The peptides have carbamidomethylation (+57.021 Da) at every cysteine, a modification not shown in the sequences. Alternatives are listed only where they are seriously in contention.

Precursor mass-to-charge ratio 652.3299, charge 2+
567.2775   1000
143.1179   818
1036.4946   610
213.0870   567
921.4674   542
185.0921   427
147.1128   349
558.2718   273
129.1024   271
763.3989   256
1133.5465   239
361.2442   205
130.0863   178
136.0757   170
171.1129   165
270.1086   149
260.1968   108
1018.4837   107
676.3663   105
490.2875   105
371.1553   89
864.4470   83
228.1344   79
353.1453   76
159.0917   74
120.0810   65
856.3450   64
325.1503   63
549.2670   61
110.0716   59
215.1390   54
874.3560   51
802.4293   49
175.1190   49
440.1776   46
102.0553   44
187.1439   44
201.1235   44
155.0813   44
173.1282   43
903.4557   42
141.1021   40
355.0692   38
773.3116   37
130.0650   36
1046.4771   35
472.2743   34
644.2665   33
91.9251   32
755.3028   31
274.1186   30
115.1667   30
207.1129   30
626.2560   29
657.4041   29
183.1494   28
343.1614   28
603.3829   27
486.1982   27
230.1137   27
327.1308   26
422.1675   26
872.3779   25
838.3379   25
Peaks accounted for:
mz,ion
147.11,y1 +K
260.20,y2 +L
361.24,y3 +T
490.29,y4 +E
676.37,y5 +W
763.40,y6 +S
864.45,y7 +T
921.47,y8 +G
1036.49,y9 +D
1133.55,y10 +P
567.28,y10^2
171.11,b2 +GL
129.10,y1-18
130.09,y1-17
472.27,y4-18
903.46,y8-18
1018.48,y9-18
558.27,y10-18^2
143.12,a2
185.09,internal PD-28
187.14,internal TL-28
213.09,internal PD
215.14,internal TL
270.11,internal PDG
274.12,internal SW
371.16,internal PDGT
644.27,internal PDGTSW
102.06,E immonium
159.09,W immonium
Top hit: GLPDGTSWETLK (0.99)
Monoisotopic mass: 1302.6456 Da; Matched intensity: 82%; Precursor neutral mass: 1302.645 Da

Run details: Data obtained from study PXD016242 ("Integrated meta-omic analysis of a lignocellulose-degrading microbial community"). Proteins were proteolysed with trypsin. The instrument was Q Exactive, and the fragmentation method was HCD.